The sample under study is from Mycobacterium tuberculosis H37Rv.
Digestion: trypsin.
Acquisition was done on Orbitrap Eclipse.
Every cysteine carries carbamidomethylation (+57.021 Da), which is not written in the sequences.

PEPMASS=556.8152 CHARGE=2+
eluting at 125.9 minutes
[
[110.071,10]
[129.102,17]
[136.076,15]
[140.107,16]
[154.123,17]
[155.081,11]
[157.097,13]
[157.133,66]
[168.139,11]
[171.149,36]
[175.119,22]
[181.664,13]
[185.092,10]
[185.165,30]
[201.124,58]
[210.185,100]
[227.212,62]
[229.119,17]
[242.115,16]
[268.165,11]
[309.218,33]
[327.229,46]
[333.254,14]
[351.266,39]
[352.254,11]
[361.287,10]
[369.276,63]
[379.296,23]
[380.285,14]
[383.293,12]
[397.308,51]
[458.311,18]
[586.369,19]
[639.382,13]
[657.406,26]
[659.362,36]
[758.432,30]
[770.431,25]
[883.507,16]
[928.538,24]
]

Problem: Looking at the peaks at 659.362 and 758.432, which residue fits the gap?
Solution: Difference 99.070, in line with valine (V) (residue mass 99.068).

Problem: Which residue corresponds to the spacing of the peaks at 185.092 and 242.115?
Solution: With a residue mass of 57.021, glycine (G) matches the gap of 57.023.

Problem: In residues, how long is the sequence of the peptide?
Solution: 10 residues long.

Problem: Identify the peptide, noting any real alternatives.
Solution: SPGLVSFIHR (99%)

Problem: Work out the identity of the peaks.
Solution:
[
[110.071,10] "imm H"
[129.102,17] "unassigned"
[136.076,15] "unassigned"
[140.107,16] "unassigned"
[154.123,17] "unassigned"
[155.081,11] "unassigned"
[157.097,13] "a2"
[157.133,66] "unassigned"
[168.139,11] "unassigned"
[171.149,36] "unassigned"
[175.119,22] "y1"
[181.664,13] "unassigned"
[185.092,10] "b2"
[185.165,30] "unassigned"
[201.124,58] "unassigned"
[210.185,100] "unassigned"
[227.212,62] "unassigned"
[229.119,17] "unassigned"
[242.115,16] "b3"
[268.165,11] "unassigned"
[309.218,33] "unassigned"
[327.229,46] "unassigned"
[333.254,14] "unassigned"
[351.266,39] "unassigned"
[352.254,11] "unassigned"
[361.287,10] "unassigned"
[369.276,63] "unassigned"
[379.296,23] "unassigned"
[380.285,14] "unassigned"
[383.293,12] "unassigned"
[397.308,51] "unassigned"
[458.311,18] "unassigned"
[586.369,19] "unassigned"
[639.382,13] "unassigned"
[657.406,26] "unassigned"
[659.362,36] "y5"
[758.432,30] "y6"
[770.431,25] "unassigned"
[883.507,16] "unassigned"
[928.538,24] "y8"
]

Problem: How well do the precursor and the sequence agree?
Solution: The deviation from the calculated m/z of 556.8142 is +1.8 ppm.